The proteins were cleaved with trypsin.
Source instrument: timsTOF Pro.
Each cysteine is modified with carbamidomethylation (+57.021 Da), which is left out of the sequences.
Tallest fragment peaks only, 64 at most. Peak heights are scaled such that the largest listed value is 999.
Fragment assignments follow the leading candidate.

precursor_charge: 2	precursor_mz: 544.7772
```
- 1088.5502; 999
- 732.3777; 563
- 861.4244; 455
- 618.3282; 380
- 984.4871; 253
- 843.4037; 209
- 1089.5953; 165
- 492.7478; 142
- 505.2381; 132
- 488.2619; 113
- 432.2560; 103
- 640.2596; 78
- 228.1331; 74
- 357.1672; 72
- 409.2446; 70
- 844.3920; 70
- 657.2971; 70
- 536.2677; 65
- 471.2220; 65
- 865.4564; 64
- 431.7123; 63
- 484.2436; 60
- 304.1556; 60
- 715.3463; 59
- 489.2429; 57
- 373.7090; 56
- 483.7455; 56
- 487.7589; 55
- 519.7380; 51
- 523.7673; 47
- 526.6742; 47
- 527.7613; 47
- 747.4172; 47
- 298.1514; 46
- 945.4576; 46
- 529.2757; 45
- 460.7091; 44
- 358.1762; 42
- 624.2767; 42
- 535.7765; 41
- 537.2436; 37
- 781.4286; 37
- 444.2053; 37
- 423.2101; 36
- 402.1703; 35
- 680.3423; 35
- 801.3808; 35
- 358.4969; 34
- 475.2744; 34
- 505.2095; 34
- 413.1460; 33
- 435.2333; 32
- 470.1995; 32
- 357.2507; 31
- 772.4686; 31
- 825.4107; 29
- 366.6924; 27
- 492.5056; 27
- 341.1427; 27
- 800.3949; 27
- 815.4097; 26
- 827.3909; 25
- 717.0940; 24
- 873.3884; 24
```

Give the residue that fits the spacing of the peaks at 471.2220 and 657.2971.
The observed gap, 186.0751, agrees with the residue mass of tryptophan (W), 186.0793.

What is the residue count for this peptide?
8 residues.

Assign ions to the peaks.
b2 = 228.1331 | y2 = 304.1556 | y5-NH3^2 = 358.1762 | y5^2 = 366.6924 | y3 = 432.2560 | b4 = 471.2220 | y7^2 = 487.7589 | p-H2O^2 = 535.7765 | p-NH3^2 = 536.2677 | y4 = 618.3282 | b5 = 657.2971 | y5-NH3 = 715.3463 | y5 = 732.3777 | y6-H2O = 843.4037 | y6-NH3 = 844.3920 | y6 = 861.4244 | p = 1088.5502

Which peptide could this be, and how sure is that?
NIENWKER
Probability correct: 99%

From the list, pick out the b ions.
b2, b4 and b5.

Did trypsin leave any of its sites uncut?
1, namely after K6.

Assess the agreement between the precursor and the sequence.
Error -1.1 ppm vs. calculated m/z 544.7778.